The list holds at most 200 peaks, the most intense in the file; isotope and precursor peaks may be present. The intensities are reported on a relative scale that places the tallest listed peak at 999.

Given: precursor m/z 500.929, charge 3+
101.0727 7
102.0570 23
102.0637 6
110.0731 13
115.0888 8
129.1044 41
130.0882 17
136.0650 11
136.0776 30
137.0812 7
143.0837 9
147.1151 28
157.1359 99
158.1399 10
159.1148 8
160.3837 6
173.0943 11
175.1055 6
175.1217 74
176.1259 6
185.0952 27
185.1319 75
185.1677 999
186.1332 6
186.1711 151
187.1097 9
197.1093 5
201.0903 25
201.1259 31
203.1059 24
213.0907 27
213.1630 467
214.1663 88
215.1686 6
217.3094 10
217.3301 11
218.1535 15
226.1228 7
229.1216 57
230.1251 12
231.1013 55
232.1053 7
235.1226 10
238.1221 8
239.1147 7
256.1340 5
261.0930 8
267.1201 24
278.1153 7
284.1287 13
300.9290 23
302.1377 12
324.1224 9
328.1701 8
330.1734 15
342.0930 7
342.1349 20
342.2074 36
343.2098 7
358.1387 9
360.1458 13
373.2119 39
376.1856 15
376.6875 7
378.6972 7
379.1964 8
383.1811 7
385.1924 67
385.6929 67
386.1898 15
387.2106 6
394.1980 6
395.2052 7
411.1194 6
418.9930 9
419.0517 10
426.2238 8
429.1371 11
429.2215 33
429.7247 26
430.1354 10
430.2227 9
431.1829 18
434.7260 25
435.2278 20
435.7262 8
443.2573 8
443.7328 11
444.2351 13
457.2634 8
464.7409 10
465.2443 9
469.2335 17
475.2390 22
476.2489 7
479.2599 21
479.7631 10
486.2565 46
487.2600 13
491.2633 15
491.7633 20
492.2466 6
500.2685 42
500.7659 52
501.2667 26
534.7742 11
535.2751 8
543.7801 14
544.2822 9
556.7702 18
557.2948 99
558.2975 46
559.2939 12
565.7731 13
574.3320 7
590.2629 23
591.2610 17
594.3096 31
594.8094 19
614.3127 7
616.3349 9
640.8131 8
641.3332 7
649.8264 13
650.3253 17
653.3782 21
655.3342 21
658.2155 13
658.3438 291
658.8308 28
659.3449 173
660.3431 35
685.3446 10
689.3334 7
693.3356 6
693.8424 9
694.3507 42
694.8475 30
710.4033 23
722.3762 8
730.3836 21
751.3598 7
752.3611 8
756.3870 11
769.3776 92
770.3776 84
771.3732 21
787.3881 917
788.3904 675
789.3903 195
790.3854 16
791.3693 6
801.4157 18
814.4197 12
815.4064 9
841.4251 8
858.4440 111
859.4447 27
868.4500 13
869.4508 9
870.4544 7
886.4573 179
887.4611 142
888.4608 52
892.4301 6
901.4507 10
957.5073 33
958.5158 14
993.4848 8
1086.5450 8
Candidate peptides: {"IAETEVGANDKPEK": "90%"}
Modifications: none
Chemical formula: C63H105N17O25
Matched intensity: 12%
Cleavages seen: 11 of 13
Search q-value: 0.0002
Observed mass: 1499.765 Da
Stretches of unproven order: D10-K11, P12-E13
Ion assignments:
y1 +K	147.1151
y3 +PE	373.2119
y3^2	187.1097
y5 +DK	616.3349
y6 +N	730.3836
y7 +A	801.4157
y8 +G	858.4440
y9 +V	957.5073
y9^2	479.2599
y10 +E	1086.5450
y10^2	543.7801
y11^2 +T	594.3096
y12^2 +E	658.8308
y13^2 +A	694.3507
b2 +IA	185.1319
y1-H2O	129.1044
y1-NH3	130.0882
y8-NH3	841.4251
y10-H2O^2	534.7742
y12-H2O^2	649.8264
y12-NH3^2	650.3253
y13-H2O^2	685.3446
a2	157.1359
immonium E	102.0570
a2 isotope	158.1399
b2 isotope	186.1332
y9^2 isotope	479.7631
y10-H2O^2 isotope	535.2751
y10^2 isotope	544.2822
y11^2 isotope	594.8094
y13^2 isotope	694.8475
y8 isotope	859.4447
y9 isotope	958.5158

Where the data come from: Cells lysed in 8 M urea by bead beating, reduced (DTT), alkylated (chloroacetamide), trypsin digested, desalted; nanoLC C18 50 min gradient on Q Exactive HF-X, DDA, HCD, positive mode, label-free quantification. Experimental condition: material: bacterial cells; medium: meat simulation medium; time: exponential growth phase. Enzyme: trypsin. Instrument: Q Exactive HF-X, HCD.